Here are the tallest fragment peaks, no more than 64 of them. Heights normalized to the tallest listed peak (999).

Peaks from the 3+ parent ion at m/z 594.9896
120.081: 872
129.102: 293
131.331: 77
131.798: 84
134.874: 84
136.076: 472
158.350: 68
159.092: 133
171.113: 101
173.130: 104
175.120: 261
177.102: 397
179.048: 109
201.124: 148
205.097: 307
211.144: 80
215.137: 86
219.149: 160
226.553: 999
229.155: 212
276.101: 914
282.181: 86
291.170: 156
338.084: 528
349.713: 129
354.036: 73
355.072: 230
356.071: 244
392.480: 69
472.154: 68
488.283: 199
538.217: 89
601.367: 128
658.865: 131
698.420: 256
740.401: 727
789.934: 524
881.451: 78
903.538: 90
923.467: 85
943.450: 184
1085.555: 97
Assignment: GFVYVRAEYPLAIER (very high)
Chemical formula: C84H127N21O22 | Calculated mass: 1781.9465 Da | Bonds covered: 7 of 14 | Taxon: Fervidobacterium changbaicum | Measured neutral mass: 1781.947 Da
Identified fragments:
120.081  Imm-F
740.401  b13 2+
789.934  y13 2+
136.076  Imm-Y
177.102  a2
205.097  b2
175.120  y1
698.420  y6
488.283  y4
658.865  y11 2+
349.713  y6 2+
601.367  y5
1085.555  b9
282.181  internal PLA
211.144  internal PL

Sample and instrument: Source species: Fervidobacterium changbaicum. Sample details: strain: CBS-1; genome: CP026721. Enzyme used for proteolysis: trypsin. MS/MS acquired on Orbitrap Exploris 480.